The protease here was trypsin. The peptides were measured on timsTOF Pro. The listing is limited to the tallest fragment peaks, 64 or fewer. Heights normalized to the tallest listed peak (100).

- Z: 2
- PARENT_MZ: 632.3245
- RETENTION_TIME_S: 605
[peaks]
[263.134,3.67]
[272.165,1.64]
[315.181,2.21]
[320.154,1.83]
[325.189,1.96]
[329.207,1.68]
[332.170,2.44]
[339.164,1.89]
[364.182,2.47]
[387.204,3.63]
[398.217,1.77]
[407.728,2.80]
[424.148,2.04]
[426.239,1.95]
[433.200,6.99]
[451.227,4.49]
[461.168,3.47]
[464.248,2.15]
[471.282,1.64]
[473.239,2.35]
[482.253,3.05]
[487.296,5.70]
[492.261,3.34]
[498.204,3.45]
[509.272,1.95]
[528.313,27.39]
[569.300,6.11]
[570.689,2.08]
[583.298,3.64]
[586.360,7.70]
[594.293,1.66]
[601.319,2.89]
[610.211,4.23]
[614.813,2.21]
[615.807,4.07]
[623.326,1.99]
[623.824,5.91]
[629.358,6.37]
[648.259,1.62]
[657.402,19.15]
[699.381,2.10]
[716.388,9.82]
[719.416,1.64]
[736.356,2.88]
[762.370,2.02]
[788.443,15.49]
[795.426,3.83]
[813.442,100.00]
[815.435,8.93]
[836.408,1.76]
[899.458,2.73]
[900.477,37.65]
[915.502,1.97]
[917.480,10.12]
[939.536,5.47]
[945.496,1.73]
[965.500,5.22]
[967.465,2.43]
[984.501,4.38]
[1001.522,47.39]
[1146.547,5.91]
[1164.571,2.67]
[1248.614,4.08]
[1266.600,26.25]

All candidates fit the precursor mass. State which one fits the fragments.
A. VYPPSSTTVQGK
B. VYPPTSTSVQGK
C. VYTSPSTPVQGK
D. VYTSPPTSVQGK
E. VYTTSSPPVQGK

The peptide is VYTSPSTPVQGK (C). Matching the b and y ions to the spectrum gives 3 for A, 3 for B, 12 for C, 8 for D and 7 for E.

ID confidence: 90%
Matched peaks:
813.44  y8
1001.52  y10
900.48  y9
528.31  y5
716.39  y7
433.20  b4-H2O
629.36  y6
623.82  precursor-NH3++
451.23  b4
984.50  y10-NH3
795.43  y8-H2O
263.13  b2
492.26  y10-H2O++
736.36  b7
1164.57  y11
364.18  b3
315.18  y6++
699.38  y7-NH3
623.33  precursor-H2O++
398.22  y8-H2O++